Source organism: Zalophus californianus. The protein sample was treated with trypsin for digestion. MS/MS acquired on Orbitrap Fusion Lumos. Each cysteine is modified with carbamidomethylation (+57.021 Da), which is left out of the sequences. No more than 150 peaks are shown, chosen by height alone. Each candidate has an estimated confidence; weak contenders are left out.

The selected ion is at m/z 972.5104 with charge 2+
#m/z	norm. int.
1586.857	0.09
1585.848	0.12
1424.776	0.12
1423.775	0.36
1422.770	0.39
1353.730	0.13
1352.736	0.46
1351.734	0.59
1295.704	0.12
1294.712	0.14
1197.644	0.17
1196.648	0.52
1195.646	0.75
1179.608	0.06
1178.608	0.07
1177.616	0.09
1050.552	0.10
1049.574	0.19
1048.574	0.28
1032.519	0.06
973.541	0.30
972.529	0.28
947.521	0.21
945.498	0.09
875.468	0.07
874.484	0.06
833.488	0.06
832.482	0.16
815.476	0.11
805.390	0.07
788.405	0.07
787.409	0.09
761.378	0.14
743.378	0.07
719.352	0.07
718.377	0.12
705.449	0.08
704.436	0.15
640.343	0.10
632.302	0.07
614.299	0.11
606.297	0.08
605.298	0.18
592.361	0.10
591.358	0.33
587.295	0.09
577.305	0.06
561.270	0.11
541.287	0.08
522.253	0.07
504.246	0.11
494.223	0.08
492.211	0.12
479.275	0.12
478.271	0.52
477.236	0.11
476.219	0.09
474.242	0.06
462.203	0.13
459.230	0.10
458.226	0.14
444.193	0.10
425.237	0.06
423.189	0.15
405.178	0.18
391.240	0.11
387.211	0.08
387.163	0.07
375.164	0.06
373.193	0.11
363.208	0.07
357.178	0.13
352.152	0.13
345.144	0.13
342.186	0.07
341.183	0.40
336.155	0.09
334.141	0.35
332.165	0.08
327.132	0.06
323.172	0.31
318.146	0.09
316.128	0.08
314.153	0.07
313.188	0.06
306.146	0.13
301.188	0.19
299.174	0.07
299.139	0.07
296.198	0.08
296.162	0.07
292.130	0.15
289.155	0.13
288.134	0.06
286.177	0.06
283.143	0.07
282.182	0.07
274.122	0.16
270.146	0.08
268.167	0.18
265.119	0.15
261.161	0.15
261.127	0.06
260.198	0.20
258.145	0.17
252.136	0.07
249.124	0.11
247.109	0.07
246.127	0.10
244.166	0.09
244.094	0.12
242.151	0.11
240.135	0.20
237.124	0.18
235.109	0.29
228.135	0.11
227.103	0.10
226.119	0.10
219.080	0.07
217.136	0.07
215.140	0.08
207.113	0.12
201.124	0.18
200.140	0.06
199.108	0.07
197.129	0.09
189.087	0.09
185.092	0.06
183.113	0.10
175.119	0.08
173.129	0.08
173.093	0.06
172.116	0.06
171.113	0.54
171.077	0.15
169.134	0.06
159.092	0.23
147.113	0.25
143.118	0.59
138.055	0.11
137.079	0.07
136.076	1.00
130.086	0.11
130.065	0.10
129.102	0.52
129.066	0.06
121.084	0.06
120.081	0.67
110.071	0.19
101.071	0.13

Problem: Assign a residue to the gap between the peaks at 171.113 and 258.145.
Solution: Observed 87.032, residue mass 87.032, matched to serine (S).

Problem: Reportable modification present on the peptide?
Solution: No, none.

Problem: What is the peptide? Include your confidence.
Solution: {"AVSTYAGVFTDQLLSMLK": "confident"}

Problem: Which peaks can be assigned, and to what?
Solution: 136.076 is immonium Y, 1195.646 is y10, 120.081 is immonium F, 1351.734 is y12, 143.118 is a2, 171.113 is b2, 1196.648 is y10 iso1, 129.102 is y1-18, 478.271 is y4, 1352.736 is y12 iso1, 341.183 is b4-18, 1422.770 is y13, 1423.775 is y13 iso1, 334.141 is internal STY-18, 591.358 is y5, 235.109 is internal YA, 1048.574 is y9, 147.113 is y1, 947.521 is y8, 240.135 is b3-18, 260.198 is y2, 1049.574 is y9 iso1, 237.124 is internal TY-28, 201.124 is internal LS, 1197.644 is y10 iso2, 258.145 is b3, 171.077 is internal ST-18, 292.130 is internal YAG, 704.436 is y6, 265.119 is internal TY, 423.189 is internal STYA, 458.226 is internal TDQL, 1294.712 is y11, 1353.730 is y12 iso2, 345.144 is internal TDQ, 357.178 is internal DQL, 352.152 is internal STY, 101.071 is immonium Q, 1424.776 is y13 iso2, 492.211 is internal FTDQ, 479.275 is y4 iso1, 207.113 is internal YA-28, 244.094 is internal DQ, 1295.704 is y11 iso1, 1585.848 is y14, 249.124 is internal FT, 504.246 is b5-18, 228.135 is internal AGV, 242.151 is internal QL, 391.240 is y3, 130.086 is y1-17, 815.476 is y7-17, 183.113 is internal LS-18, 592.361 is y5 iso1, 1586.857 is y14 iso1, 189.087 is internal ST, 336.155 is internal TYA, 1177.616 is y10-18, 318.146 is internal TYA-18, 173.129 is internal LS-28, 332.165 is internal LSM, 219.080 is internal SM, 632.302 is b7-18, 314.153 is internal LSM-18, 342.186 is b4-18 iso1, 522.253 is b5, 247.109 is internal TY-18, 137.079 is immonium Y iso1, 172.116 is b2 iso1, 129.066 is internal AG, 121.084 is immonium F iso1, 327.132 is internal TDQ-18

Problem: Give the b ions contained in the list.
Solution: b2, b3 and b5.

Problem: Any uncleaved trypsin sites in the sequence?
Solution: No missed sites.

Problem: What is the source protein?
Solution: Apolipoprotein C-II (APOC2, A0A6J2F1S5), residues 81 to 98.

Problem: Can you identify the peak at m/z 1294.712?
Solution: The peak at m/z 1294.712 comes from y11, that is, the last 11 residues (VFTDQLLSMLK), charge 1+.